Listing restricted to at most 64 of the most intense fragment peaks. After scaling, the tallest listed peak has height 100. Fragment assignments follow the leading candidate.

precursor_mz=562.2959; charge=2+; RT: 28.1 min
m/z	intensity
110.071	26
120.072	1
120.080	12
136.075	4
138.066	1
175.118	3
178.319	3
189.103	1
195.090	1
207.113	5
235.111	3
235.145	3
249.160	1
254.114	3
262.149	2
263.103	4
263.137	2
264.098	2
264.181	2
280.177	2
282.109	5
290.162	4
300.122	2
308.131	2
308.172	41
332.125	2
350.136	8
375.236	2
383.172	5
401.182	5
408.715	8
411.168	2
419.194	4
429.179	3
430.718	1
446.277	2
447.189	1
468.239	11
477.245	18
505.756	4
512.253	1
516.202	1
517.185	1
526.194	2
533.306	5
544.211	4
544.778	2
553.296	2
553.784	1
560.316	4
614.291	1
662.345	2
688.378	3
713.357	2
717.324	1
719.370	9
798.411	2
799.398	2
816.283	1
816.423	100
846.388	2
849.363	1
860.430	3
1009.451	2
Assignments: 110.071 = imm H, 175.118 = y1, 195.090 = int. GH, 262.149 = y2, 280.177 = a3, 290.162 = b3-H2O, 308.172 = b3, 408.715 = y8(2+), 468.239 = y9-H2O(2+), 477.245 = y9(2+), 505.756 = y10(2+), 533.306 = y5, 553.296 = p-H2O(2+), 553.784 = p-NH3(2+), 662.345 = y6, 719.370 = y7, 798.411 = y8-H2O, 799.398 = y8-NH3, 816.423 = y8
Leading candidate: LGHPGEGLTSR [very strong]
Modifications: none; Elemental formula: C47H78N16O16; Theoretical neutral mass: 1122.5782 Da; Bond coverage: 8 of 10; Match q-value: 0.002; Order not shown by the fragments: G7-T9

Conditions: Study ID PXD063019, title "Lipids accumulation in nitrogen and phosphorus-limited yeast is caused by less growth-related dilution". The study covers Yarrowia lipolytica and Rhodotorula toruloides. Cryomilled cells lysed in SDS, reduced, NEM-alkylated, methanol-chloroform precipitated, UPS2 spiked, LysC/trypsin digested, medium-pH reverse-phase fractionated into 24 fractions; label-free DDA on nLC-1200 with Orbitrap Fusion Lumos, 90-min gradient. Sample details: strain: IFO0880; material: cells; method: label-free data-dependent acquisition, Orbitrap Fusion Lumos. Digest: trypsin. MS2 fragmentation method: HCD.